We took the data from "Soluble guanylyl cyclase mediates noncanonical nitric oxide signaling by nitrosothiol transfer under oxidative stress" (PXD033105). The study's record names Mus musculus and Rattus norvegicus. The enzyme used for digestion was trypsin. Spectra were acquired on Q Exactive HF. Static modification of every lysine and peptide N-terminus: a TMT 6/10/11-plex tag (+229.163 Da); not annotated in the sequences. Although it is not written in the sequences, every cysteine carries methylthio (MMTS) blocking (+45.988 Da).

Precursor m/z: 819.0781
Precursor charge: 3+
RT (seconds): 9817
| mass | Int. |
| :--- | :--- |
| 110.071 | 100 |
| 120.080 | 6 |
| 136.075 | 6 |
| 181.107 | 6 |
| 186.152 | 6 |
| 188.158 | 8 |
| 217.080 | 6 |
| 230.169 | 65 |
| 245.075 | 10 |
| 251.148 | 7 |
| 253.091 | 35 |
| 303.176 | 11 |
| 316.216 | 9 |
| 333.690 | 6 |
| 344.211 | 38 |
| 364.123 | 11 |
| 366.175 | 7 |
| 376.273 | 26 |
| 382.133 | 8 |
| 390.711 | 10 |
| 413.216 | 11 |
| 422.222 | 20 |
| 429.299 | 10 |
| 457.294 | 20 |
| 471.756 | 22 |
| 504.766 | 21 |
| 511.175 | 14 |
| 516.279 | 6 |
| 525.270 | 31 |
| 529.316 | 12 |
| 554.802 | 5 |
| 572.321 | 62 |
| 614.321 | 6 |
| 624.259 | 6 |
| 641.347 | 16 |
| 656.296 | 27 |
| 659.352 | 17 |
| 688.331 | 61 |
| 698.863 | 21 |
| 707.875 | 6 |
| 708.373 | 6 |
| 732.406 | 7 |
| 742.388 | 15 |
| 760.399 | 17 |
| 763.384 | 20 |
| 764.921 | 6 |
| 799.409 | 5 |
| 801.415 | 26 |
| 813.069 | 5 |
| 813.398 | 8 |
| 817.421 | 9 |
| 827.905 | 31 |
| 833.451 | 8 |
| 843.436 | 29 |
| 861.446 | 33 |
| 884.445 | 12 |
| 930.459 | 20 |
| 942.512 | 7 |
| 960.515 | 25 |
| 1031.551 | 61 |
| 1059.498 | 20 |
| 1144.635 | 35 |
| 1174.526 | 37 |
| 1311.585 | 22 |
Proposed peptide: NLDSTTVAIHDEEIYCK, 99%
Modifications: only the fixed ones; Error: -2.1 ppm; Bond coverage: 16 of 16; Neutral mass: 2454.212 Da; Residues the ladder does not order: none
Annotated peaks: imm. H = 110.07, tag ion = 230.17, b3 = 572.32, b8 = 1031.55, y3 = 688.33, b1 = 344.21, y7 = 1174.53, internal-HD = 253.09, b9 = 1144.64, b6 = 861.45, y2 = 525.27, b13^2+ = 827.91, b6-H2O = 843.44, y8^2+ = 656.30, y4 = 801.42, y1 = 376.27, b7 = 960.52, y8 = 1311.59, b11^2+ = 698.86, y6 = 1059.50, b2 = 457.29, y5 = 930.46, b12^2+ = 763.38, b4 = 659.35, b5 = 760.40, b10^2+ = 641.35, b5-H2O = 742.39, internal-HDEE = 511.18, b14^2+ = 884.45, internal-HDE-H2O = 364.12, internal-DE = 245.08, a2 = 429.30, a1 = 316.22, internal-HDE = 382.13, parent-NH3^3+ = 813.40, a6 = 833.45, b7-H2O = 942.51, internal-IH = 251.15, a5 = 732.41, internal-IHD = 366.18, internal-DE-CO = 217.08, imm. Y = 136.08, parent-H2O^3+ = 813.07